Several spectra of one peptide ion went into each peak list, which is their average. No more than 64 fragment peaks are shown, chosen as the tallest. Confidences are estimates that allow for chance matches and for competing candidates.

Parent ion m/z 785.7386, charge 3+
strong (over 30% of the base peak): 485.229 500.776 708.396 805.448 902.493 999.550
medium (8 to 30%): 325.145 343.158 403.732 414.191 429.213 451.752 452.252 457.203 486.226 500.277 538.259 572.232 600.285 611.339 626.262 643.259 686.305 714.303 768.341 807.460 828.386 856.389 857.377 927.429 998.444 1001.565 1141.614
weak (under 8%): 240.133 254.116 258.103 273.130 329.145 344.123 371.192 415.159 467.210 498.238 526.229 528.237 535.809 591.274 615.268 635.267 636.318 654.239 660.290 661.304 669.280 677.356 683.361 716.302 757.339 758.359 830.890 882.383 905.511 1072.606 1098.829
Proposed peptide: [Acetyl]-AGTAAAALMDIDAAAPPPPPPGAAAK [90%]
Molecular formula: C104H167N27O33S
Calculated mass: 2354.1940 Da
Explained intensity: 53%
Backbone bonds with an ion: 9 of 25
Stretches of unproven order: A1-A4, A7-A13, P20-K26
What each peak is: 240.133: int(AAP); 254.116: b3-H2O; 258.103: int(DAA); 325.145: b4-H2O; 329.145: int(DAAA); 343.158: b4; 371.192: int(IDAA); 414.191: b5; 451.752: y10^2; 467.210: b6-H2O; 485.229: b6; 486.226: b6+i; 500.277: y11^2; 538.259: b7-H2O; 611.339: y7; 708.396: y8; 805.448: y9; 902.493: y10; 999.550: y11; 1141.614: y13

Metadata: The biological material was derived from Zea mays. Fragmented using CID.